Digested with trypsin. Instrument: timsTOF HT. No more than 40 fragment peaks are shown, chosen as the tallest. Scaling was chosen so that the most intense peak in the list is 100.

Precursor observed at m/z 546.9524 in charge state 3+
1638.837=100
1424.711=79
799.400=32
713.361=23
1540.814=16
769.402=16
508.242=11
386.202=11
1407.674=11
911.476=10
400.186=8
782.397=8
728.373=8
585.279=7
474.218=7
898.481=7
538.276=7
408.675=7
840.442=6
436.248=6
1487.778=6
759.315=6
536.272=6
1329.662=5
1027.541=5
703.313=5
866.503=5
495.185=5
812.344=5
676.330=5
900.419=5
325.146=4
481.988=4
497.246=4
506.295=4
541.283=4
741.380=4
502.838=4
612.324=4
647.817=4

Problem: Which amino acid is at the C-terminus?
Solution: K, that is, lysine.

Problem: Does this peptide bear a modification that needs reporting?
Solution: Negative.

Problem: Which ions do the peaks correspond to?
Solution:
* 612.324 = y5
* 741.380 = y6 +E
* 840.442 = y7 +V
* 911.476 = y8 +A
* 1424.711 = y13
* 769.402 = y14^2 +I
* 728.373 = b7
* 799.400 = b8 +A
* 898.481 = b9 +V
* 1329.662 = b13
* 1407.674 = y13-NH3
* 541.283 = parent-NH3^3
* 1638.837 = parent

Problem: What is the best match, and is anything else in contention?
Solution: TINREGGAVESKSYK
Confidence: 0.99
Other candidates: none close

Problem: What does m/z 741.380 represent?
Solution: The ion at m/z 741.380 is y6, corresponding to the last 6 residues (ESKSYK), charge 1+.

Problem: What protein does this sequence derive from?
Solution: Fibrinogen alpha chain (A0A8D1JIP8), residues 643 to 657; it is shared, with other genes numbering 15.